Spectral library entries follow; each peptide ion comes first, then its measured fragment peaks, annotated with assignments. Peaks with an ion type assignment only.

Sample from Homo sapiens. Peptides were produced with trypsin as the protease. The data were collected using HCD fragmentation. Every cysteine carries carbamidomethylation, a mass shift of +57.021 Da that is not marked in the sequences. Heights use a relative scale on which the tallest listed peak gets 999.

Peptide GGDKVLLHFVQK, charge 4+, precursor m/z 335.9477
110.072 533 immonium H
115.051 83 b(2)
120.081 265 immonium F
129.103 999 y(1)-H2O
130.087 224 y(1)-NH3
147.113 214 y(1)
257.161 132 y(2)-H2O
258.145 246 y(2)-NH3
275.172 115 y(2)
329.687 397 y(5)²⁺
358.172 49 b(4)
364.235 117 int. LLH
374.240 163 y(3)
384.203 91 int. HFV
386.230 135 y(6)²⁺
398.219 152 int. LHF
400.220 93 int. GDKV
439.229 64 b(5)-H2O
442.772 76 y(7)²⁺
457.240 132 b(5)
492.307 52 y(8)²⁺
497.289 74 int. LHFV
511.304 49 int. LLHF
521.309 389 y(4)
658.368 220 y(5)
771.452 78 y(6)
Conf.: very strong